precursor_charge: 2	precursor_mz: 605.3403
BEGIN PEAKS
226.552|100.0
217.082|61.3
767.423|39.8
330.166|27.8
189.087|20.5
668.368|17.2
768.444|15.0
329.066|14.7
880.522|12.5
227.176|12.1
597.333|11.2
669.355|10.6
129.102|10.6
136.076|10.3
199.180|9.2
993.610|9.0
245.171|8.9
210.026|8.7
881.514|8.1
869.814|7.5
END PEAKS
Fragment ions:
129.102	y1-H2O
189.087	a2
217.082	b2
227.176	int. LI
330.166	b3
597.333	y5
668.368	y6
767.423	y7
880.522	y8
993.610	y9
Leading candidate: SELIVATFTTK [99%]
Modifications: none; Theoretical neutral mass: 1208.6653 Da; Error: +0.7 ppm; Intensity explained: 53%; Backbone bonds with an ion: 5 of 10; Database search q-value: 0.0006

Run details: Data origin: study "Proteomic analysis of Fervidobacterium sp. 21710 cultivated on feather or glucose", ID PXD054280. Sample conditions: organism: Fervidobacterium sp; strain: DSM 21710; genome: CP126500. Proteolysis: trypsin. Instrument | Orbitrap Exploris 480.